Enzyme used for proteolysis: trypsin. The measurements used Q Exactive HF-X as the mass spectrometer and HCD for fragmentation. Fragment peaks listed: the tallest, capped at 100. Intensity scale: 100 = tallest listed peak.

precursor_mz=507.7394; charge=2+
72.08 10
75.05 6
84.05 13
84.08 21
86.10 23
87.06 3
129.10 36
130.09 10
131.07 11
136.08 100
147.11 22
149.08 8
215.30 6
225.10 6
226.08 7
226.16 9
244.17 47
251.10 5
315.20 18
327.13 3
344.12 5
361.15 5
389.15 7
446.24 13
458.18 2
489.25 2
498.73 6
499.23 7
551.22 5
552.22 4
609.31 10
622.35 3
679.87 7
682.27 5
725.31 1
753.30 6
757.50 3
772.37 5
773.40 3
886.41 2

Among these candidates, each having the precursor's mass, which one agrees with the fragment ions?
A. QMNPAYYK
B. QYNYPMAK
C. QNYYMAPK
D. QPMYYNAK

C
Matches (b and y ions) = 2 for A, 4 for B, 7 for C and 2 for D.

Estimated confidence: very high, 99%
Assigned peaks: 147.11 is y1 | 244.17 is y2 | 315.20 is y3 | 446.24 is y4 | 609.31 is y5 | 772.37 is y6 | 886.41 is y7 | 129.10 is y1-H2O | 130.09 is y1-NH3 | 226.16 is y2-H2O | 225.10 is b2-H2O | 226.08 is b2-NH3 | 389.15 is b3-NH3 | 551.22 is b4-H2O | 682.27 is b5-H2O | 753.30 is b6-H2O | 498.73 is precursor-H2O^2 | 327.13 is YY internal | 458.18 is YYM internal | 84.05 is imm(Q-NH3) | 84.08 is imm(K-NH3) | 87.06 is imm(N) | 136.08 is imm(Y) | 499.23 is precursor-H2O^2 iso1